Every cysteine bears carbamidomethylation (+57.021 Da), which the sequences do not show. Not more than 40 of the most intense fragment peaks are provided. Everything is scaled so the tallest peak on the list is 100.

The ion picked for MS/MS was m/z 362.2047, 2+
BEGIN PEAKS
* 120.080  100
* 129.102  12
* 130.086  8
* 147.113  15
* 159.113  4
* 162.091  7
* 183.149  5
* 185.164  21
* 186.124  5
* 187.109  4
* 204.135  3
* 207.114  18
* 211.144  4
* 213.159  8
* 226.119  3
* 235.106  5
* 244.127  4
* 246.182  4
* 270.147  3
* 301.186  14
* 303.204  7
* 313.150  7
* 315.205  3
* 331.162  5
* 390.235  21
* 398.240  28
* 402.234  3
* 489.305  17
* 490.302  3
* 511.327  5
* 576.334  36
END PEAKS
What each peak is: {"Imm-F": 120.080, "y1-H2O": 129.102, "y1-NH3": 130.086, "y1": 147.113, "y4-NH3(2+)": 187.109, "a2": 207.114, "int(VSG-H2O)": 226.119, "b2": 235.106, "int(VSG)": 244.127, "y2": 246.182, "y3": 303.204, "int(SVSG)": 331.162, "y4": 390.235, "y5": 489.305, "y6": 576.334}
Best match: FSVSGVK, very high
Mods: none; Chemical formula: C33H54N8O10; Monoisotopic mass: 722.3963 Da; Explained intensity: 67%; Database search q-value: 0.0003; Protein match: AHNAK nucleoprotein (Ahnak, A0ABK0LFP9); Observed mass: 722.395 Da

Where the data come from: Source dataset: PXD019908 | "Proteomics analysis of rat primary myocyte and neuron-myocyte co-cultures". The sample under study is from Rattus norvegicus. Experimental condition: material: neonatal cardiomyocyte and sympathetic neuron co-culture cells; treatment: co-culture with sympathetic stellate neurons. Proteolytic enzyme: trypsin. Instrument used: Q Exactive.